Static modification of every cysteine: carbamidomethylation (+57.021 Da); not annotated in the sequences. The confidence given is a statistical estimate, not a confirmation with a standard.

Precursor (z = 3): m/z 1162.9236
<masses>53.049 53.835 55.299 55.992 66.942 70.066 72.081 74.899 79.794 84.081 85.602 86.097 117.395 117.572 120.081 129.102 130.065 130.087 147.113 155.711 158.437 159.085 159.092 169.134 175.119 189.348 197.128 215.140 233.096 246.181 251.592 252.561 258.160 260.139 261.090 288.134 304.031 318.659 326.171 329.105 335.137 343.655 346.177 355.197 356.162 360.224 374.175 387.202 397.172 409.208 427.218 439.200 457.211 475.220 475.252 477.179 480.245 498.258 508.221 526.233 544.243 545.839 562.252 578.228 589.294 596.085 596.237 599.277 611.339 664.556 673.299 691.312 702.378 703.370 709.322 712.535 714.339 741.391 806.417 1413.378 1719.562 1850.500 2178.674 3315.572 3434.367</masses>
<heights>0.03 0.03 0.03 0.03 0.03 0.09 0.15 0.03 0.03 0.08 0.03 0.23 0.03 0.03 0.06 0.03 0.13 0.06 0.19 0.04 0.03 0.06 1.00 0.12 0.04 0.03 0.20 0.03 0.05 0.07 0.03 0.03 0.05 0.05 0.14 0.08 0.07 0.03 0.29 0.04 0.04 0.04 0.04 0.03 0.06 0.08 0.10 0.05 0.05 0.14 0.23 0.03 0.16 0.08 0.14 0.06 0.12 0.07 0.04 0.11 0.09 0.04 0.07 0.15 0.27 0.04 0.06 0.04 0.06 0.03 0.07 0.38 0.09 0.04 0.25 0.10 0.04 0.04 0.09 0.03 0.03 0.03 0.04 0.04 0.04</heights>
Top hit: EMITSFPITDPSGLTWVPVETAINNAINDNVK - 90%
PTMs: none; Calculated monoisotopic mass: 3485.7388 Da; Precursor mass error: +2.9 ppm; Explained intensity: 69%; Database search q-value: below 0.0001; Protein's organism: Cryptococcus neoformans
Assignments:
70.066 P immonium
72.081 V immonium
84.081 K-NH3 immonium
86.097 L/I immonium
120.081 F immonium
129.102 y1-H2O
130.087 y1-NH3
147.113 y1
159.092 W immonium
169.134 VP-CO internal
197.128 VP internal
215.140 IT internal
233.096 a2
246.181 y2
260.139 TW-CO internal
261.090 b2
288.134 TW internal
326.171 PVE internal
346.177 a3
355.197 PSGL internal
356.162 b3-H2O
360.224 y3
374.175 b3
387.202 TWV internal
427.218 PITD internal
457.211 b4-H2O
475.220 b4
475.252 y4
498.258 PVETA internal
544.243 b5-H2O
562.252 b5
589.294 y5
611.339 PVETAI internal
691.312 b6-H2O
702.378 y6
709.322 b6
806.417 y15^2

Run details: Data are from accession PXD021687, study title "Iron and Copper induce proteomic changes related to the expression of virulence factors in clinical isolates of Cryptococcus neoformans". Organism: Cryptococcus neoformans VNI. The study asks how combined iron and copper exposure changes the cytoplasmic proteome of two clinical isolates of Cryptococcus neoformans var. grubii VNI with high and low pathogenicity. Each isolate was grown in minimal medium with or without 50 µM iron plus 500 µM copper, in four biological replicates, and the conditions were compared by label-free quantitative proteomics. Sample details: strain: clinical isolate 2807 (VNI); material: cytoplasmic protein extract of yeast cells; medium: minimal medium. Proteolysis was carried out with trypsin. Run on Q Exactive HF.